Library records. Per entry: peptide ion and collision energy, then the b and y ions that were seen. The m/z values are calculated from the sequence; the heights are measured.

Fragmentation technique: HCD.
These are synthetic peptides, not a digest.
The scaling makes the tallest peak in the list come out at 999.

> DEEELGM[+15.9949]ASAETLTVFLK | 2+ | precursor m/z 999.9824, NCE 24
147.113 <120> = y(1)
245.077 <220> = b(2)
260.197 <140> = y(2)
374.119 <190> = b(3)
407.265 <509> = y(3)
503.162 <490> = b(4)
506.334 <150> = y(4)
607.381 <200> = y(5)
616.246 <190> = b(5)
748.905 <110> = y(14)(2+)
820.303 <150> = b(7)
821.513 <130> = y(7)
891.340 <210> = b(8)
950.556 <110> = y(8)
1021.593 <230> = y(9)
1108.625 <619> = y(10)
1179.662 <539> = y(11)
1326.697 <230> = y(12)
1383.719 <999> = y(13)
1496.803 <280> = y(14)

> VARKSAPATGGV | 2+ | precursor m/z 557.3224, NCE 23
118.086 <50> = y(1)
171.113 <30> = b(2)
175.108 <90> = y(2)
232.129 <100> = y(3)
327.214 <60> = b(3)
333.177 <320> = y(4)
391.238 <180> = b(8)(2+)
441.761 <849> = b(9)(2+)
455.309 <100> = b(4)
470.272 <739> = b(10)(2+)
472.270 <40> = y(10)(2+)
498.783 <999> = b(11)(2+)
501.267 <659> = y(6)
507.788 <370> = y(11)(2+)
542.341 <100> = b(5)
572.304 <90> = y(7)
613.378 <579> = b(6)
659.336 <50> = y(8)
710.431 <60> = b(7)
781.468 <500> = b(8)
882.516 <190> = b(9)
939.537 <70> = b(10)
996.559 <50> = b(11)

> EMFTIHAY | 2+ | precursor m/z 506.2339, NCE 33
182.081 <180> = y(1)
253.118 <70> = y(2)
261.090 <140> = b(2)
302.658 <20> = y(5)(2+)
376.192 <70> = y(6)(2+)
390.177 <999> = y(3)
503.261 <340> = y(4)
604.309 <619> = y(5)
751.377 <440> = y(6)
882.418 <20> = y(7)

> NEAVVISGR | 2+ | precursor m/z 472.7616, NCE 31
175.119 <50> = y(1)
232.140 <40> = y(2)
244.093 <729> = b(2)
315.130 <579> = b(3)
319.172 <180> = y(3)
414.198 <90> = b(4)
432.257 <450> = y(4)
531.325 <999> = y(5)
630.393 <669> = y(6)
701.430 <869> = y(7)
830.473 <30> = y(8)

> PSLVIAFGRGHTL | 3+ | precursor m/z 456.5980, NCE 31
132.102 <110> = y(1)
185.092 <529> = b(2)
233.150 <320> = y(2)
298.176 <320> = b(3)
370.208 <50> = y(3)
394.214 <90> = y(7)(2+)
397.245 <280> = b(4)
427.230 <20> = y(4)
429.733 <230> = y(8)(2+)
486.275 <370> = y(9)(2+)
499.793 <20> = b(10)(2+)
510.329 <80> = b(5)
535.809 <290> = y(10)(2+)
568.322 <80> = b(11)(2+)
581.366 <30> = b(6)
592.351 <110> = y(11)(2+)
618.846 <30> = b(12)(2+)
635.867 <230> = y(12)(2+)
640.353 <320> = y(6)
787.421 <549> = y(7)
858.458 <999> = y(8)
971.542 <549> = y(9)
998.578 <30> = b(10)
1070.611 <130> = y(10)